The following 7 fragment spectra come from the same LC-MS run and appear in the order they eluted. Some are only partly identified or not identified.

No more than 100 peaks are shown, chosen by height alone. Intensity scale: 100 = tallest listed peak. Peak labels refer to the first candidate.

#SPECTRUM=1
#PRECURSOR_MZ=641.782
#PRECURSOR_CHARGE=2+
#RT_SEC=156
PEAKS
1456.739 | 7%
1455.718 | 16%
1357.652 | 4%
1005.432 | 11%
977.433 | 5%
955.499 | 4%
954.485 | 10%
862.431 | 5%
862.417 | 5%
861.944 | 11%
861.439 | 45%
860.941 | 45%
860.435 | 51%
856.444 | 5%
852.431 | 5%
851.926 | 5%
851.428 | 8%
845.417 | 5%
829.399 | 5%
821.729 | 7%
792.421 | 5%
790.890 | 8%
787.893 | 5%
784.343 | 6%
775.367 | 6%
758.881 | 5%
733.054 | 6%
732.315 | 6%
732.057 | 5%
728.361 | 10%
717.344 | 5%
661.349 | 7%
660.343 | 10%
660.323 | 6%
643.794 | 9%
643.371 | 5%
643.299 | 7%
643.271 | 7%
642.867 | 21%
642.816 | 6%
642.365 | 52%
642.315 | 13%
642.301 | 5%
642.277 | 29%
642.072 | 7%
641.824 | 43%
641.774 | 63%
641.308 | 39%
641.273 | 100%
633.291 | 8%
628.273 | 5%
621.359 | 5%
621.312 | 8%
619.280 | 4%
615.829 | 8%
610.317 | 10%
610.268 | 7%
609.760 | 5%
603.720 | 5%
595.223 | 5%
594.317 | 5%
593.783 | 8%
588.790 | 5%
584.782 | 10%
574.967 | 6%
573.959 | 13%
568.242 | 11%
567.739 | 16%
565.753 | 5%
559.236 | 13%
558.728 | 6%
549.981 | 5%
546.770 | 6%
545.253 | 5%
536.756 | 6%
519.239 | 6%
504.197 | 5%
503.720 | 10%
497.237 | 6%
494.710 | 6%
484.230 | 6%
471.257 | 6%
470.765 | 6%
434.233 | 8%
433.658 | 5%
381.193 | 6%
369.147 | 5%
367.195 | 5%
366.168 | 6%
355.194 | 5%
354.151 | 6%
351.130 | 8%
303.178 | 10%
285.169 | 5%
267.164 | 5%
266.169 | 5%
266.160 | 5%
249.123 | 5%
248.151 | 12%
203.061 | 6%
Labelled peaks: 303.18 y2+; 660.34 y5+; 775.37 y6+; 1005.43 y8+; 567.74 y9++; 285.17 y2-H2O+; 494.71 y8-NH3++; 558.73 y9-H2O++; 559.24 y9-NH3++; 249.12 a2+; 641.27 p++; 568.24 y9++ iso1; 641.77 p++ iso1; 642.28 p++ iso2; 661.35 y5+ iso1
Best hit: FEDDDKNDQR as its M+1 isotope (prob. 75%)
Measured neutral mass: 1281.549 Da (M+1 peak)

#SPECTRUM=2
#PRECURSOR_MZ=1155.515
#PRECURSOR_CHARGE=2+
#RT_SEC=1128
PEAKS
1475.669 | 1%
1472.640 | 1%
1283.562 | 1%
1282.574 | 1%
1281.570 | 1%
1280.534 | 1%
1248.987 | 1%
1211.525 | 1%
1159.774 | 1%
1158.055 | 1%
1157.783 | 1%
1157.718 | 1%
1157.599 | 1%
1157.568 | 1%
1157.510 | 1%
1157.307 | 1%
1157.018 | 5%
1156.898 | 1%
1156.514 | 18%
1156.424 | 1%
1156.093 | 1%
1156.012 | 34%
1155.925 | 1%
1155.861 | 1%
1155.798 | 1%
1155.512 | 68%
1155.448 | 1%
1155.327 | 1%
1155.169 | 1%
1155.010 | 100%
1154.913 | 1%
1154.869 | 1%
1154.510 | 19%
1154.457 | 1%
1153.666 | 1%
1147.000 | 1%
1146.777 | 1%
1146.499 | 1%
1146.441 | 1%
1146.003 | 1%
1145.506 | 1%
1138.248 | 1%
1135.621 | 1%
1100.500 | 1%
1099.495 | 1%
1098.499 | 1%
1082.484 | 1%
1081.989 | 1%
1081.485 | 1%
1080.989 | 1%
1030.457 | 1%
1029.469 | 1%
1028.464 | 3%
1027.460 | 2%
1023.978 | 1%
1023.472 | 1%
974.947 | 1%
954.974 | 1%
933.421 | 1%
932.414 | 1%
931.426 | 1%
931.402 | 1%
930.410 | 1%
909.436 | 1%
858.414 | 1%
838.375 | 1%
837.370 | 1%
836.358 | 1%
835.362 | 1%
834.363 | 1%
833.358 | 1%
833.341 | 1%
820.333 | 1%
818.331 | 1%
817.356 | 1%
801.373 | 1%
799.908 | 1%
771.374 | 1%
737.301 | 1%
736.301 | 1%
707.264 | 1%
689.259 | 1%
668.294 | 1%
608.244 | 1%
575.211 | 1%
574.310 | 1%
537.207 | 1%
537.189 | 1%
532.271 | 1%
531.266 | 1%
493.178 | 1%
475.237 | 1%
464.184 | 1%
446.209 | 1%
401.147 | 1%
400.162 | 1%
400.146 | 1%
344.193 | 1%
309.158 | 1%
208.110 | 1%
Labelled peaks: 400.15 y3+; 537.21 y4+; 608.24 y5+; 736.30 y7+; 833.36 y8+; 930.41 y9+; 1027.46 y10+; 1098.50 y11+; 1472.64 y14+; 974.95 y18++; 1081.49 b21++; 1030.46 y19-H2O++; 1146.00 p-H2O++; 531.27 internal PPGAAH; 401.15 y3+ iso1; 532.27 internal PPGAAH iso1; 737.30 y7+ iso1; 834.36 y8+ iso1; 1028.46 y10+ iso1; 1029.47 y10+ iso2; 1081.99 b21++ iso1; 1082.48 b21++ iso2; 1099.50 y11+ iso1; 1100.50 y11+ iso2; 1146.50 p-H2O++ iso1; 1147.00 p-H2O++ iso2
Best hit: SGSEM(+15.99)SNKPNYAPPPGAAHHDE as its M+1 isotope (prob. 85%)
PTMs: oxidation on M5; Monoisotopic mass: 2307.9815 Da; Cleavages seen: 11 of 21; Measured neutral mass: 2309.015 Da (M+1 peak)

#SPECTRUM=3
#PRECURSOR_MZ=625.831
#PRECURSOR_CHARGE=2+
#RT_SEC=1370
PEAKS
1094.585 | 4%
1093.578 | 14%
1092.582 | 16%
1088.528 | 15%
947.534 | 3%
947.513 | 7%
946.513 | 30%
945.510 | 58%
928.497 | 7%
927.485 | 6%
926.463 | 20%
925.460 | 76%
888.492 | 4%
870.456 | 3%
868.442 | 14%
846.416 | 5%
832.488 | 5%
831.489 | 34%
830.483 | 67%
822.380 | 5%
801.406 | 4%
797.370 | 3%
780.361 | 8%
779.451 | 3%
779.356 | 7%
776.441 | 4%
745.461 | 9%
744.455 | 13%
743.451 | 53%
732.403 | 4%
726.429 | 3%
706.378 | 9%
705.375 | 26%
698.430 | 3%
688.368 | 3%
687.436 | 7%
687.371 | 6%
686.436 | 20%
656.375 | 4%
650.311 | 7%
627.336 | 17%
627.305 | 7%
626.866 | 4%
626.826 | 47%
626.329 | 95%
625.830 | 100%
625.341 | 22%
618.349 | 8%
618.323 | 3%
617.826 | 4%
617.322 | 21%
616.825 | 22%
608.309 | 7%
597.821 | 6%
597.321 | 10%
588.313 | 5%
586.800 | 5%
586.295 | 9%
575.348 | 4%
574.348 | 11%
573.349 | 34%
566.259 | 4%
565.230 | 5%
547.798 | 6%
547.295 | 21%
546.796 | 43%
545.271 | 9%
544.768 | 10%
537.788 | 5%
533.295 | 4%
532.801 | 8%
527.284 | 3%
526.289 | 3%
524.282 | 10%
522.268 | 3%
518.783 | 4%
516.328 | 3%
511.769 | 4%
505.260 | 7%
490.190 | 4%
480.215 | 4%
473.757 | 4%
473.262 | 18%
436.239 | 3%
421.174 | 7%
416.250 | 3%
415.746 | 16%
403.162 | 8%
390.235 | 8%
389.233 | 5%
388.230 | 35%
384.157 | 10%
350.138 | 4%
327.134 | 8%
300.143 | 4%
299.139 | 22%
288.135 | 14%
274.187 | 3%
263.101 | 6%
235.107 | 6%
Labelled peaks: 274.19 y2+; 388.23 y4+; 573.35 y5+; 686.44 y6+; 743.45 y7+; 830.48 y8+; 415.75 y8++; 945.51 y9+; 473.26 y9++; 1092.58 y10+; 546.80 y10++; 597.32 y11++; 421.17 b4+; 565.23 b6+; 726.43 y7-NH3+; 927.49 y9-H2O+; 928.50 y9-NH3+; 537.79 y10-H2O++; 588.31 y11-H2O++; 288.14 b3-H2O+; 403.16 b4-H2O+; 490.19 b5-H2O+; 846.42 b8-NH3+; 616.83 p-H2O++; 625.83 p++; 235.11 internal FD-CO; 263.10 internal FD; 350.14 internal FDS; 389.23 y4+ iso1; 416.25 y8++ iso1; 547.30 y10++ iso1; 547.80 y10++ iso2; 574.35 y5+ iso1; 575.35 y5+ iso2; 597.82 y11++ iso1; 617.32 p-H2O++ iso1; 617.83 p-H2O++ iso2; 618.32 p-H2O++ iso3; 626.33 p++ iso1; 626.83 p++ iso2; 687.44 y6+ iso1; 744.46 y7+ iso1; 745.46 y7+ iso2; 831.49 y8+ iso1; 832.49 y8+ iso2; 946.51 y9+ iso1; 947.51 y9+ iso2; 1093.58 y10+ iso1; 1094.59 y10+ iso2
Best hit: GTFDSGLK(+57.02)GGVR (prob. 90%)
PTMs: carbamidomethylation on K8; Monoisotopic mass: 1249.6415 Da; Cleavages seen: 9 of 11; Measured neutral mass: 1249.647 Da

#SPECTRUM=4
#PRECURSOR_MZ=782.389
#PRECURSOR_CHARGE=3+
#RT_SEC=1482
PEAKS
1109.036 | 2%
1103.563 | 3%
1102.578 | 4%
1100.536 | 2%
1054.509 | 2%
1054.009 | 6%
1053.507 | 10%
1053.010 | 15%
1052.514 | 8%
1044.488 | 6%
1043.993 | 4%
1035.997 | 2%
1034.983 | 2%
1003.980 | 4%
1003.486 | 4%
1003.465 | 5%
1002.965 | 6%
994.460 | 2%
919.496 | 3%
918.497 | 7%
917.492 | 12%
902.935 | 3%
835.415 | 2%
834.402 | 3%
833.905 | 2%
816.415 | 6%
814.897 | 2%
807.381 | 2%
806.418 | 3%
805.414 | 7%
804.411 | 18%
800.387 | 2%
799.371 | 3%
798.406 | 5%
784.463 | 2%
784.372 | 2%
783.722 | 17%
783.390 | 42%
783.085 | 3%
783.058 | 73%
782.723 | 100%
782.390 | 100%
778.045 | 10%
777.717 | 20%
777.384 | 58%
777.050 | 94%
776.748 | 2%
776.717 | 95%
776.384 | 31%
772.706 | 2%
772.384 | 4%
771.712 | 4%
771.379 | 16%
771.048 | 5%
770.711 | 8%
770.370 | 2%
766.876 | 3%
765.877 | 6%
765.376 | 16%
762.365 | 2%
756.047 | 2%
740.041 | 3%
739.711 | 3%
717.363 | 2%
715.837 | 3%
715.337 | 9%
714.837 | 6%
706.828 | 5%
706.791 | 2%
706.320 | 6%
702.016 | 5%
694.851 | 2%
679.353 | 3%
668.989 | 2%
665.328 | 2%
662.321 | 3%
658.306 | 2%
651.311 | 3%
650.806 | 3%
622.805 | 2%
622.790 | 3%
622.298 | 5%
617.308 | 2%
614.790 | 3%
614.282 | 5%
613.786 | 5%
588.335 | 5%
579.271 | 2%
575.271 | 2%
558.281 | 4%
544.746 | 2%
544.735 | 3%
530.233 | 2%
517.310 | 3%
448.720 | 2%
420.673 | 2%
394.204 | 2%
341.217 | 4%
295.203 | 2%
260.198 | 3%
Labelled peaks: none
Best hit: unknown
Measured neutral mass: 2344.145 Da

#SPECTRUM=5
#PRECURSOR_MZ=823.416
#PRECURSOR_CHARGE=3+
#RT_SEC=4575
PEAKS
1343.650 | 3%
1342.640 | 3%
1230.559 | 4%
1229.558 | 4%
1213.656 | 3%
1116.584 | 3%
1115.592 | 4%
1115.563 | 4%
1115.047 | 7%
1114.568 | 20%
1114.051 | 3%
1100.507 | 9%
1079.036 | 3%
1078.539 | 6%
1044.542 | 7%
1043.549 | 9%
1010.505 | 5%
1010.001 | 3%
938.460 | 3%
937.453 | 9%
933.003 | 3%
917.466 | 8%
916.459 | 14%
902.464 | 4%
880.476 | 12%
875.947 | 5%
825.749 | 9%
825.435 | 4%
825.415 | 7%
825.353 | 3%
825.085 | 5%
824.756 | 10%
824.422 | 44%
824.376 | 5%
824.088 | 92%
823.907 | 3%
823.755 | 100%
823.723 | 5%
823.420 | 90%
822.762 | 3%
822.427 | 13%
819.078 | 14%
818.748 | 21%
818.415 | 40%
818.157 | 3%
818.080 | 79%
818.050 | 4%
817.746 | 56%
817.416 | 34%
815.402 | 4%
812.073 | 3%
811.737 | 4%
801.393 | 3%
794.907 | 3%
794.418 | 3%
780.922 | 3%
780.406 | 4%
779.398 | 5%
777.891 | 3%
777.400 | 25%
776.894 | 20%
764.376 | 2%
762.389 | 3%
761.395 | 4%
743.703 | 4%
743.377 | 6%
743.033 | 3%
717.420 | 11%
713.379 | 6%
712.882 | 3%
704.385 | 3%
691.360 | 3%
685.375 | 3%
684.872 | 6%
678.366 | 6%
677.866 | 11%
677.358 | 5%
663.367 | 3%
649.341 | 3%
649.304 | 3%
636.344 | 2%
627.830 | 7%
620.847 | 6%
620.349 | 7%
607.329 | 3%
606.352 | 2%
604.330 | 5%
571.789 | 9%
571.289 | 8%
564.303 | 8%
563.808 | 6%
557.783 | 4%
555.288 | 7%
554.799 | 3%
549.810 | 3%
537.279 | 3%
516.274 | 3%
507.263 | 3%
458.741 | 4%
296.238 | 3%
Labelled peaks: 636.34 y5+; 937.45 y7+; 1100.51 y8+; 1229.56 y9+; 1342.64 y10+; 776.89 y12++; 1010.00 y16++; 1078.54 y17++; 1114.05 y18++; 743.03 y18+++; 537.28 b5+; 779.40 b7+; 916.46 b8+; 458.74 b8++; 507.26 b9++; 563.81 b10++; 620.35 b11++; 684.87 b12++; 649.30 b6-NH3+; 761.40 b7-H2O+; 762.39 b7-NH3+; 554.80 b10-H2O++; 555.29 b10-NH3++; 815.40 b14-NH3++; 817.42 p-H2O+++; 823.42 p+++; 620.85 b11++ iso1; 685.38 b12++ iso1; 777.40 y12++ iso1; 780.41 b7+ iso1; 817.75 p-H2O+++ iso1; 818.08 p-H2O+++ iso2; 818.42 p-H2O+++ iso3; 823.76 p+++ iso1; 824.09 p+++ iso2; 824.42 p+++ iso3; 917.47 b8+ iso1; 938.46 y7+ iso1; 1010.51 y16++ iso1; 1079.04 y17++ iso1; 1230.56 y9+ iso1; 1343.65 y10+ iso1
Best hit: QIAHSELHPLLEYDWNSFVR(+14.02) (prob. 45%); or QIAHSELHPLLEYD(+14.02)WNSFVR (prob. 40%)
Localization is not certain.
From protein: PPIase cyclophilin-type domain-containing protein (EDS130_LOCUS11414, A0A815YAH7); Protein positions: 36-55; Measured neutral mass: 2467.226 Da

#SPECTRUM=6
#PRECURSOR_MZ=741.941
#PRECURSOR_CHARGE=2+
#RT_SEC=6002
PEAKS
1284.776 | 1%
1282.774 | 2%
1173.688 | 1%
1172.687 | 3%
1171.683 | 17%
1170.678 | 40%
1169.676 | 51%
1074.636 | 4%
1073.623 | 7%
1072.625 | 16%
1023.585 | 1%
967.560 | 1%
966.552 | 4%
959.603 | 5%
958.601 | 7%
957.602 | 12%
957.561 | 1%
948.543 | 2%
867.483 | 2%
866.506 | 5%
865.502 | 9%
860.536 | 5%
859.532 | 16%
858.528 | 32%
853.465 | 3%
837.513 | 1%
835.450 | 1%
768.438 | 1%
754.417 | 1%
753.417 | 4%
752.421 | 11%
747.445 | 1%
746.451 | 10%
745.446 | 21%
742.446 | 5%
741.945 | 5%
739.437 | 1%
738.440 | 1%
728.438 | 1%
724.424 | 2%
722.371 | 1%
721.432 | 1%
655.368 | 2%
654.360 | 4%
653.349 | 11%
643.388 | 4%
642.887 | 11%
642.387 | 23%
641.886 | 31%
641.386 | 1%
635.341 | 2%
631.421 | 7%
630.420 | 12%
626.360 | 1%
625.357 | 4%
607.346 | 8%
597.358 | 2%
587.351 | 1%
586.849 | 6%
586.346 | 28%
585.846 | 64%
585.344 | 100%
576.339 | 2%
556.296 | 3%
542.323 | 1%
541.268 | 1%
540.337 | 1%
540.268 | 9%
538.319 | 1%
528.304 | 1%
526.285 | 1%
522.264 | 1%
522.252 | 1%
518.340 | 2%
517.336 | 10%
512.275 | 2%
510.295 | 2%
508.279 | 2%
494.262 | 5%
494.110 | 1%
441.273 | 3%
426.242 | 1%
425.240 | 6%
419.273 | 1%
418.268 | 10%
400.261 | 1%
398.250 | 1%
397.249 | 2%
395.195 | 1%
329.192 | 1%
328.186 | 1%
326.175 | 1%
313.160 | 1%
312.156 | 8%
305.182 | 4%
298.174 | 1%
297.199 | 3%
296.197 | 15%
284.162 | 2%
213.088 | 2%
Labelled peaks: none
Best hit: no peptide assigned
Measured neutral mass: 1481.867 Da

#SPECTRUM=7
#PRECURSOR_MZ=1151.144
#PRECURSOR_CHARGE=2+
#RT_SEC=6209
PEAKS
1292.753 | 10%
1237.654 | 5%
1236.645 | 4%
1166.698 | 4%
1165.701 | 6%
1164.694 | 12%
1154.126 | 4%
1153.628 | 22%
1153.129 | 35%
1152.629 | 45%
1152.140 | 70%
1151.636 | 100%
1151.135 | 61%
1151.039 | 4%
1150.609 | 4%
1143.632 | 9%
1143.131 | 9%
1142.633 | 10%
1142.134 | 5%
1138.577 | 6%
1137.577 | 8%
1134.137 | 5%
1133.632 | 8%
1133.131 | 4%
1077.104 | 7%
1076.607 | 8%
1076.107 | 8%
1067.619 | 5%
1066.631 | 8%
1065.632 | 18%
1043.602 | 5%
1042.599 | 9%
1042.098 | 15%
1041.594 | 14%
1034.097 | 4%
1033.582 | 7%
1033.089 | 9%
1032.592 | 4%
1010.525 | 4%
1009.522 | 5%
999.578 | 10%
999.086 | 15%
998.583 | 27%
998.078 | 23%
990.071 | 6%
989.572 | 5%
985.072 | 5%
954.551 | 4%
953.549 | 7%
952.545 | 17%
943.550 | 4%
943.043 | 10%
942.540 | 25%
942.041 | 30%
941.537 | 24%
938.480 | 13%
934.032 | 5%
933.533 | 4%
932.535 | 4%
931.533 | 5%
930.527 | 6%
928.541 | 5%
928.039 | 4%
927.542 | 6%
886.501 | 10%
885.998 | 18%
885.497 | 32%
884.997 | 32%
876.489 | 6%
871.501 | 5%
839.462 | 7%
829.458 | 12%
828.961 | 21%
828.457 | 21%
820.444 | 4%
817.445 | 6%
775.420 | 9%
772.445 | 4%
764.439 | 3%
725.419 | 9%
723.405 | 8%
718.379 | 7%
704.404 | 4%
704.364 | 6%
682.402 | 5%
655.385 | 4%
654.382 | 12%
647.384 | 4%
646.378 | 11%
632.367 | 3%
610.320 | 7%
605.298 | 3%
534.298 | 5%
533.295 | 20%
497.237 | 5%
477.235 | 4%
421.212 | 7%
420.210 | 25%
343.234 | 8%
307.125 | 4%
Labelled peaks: none
Best hit: no peptide assigned
Measured neutral mass: 2300.273 Da

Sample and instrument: Sample from Adineta vaga. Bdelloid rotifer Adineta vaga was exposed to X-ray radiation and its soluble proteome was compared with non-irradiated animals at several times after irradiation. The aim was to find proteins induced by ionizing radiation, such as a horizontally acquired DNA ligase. The sample: material: whole animal soluble protein extract. The enzyme used for digestion was trypsin. Measured on timsTOF Pro.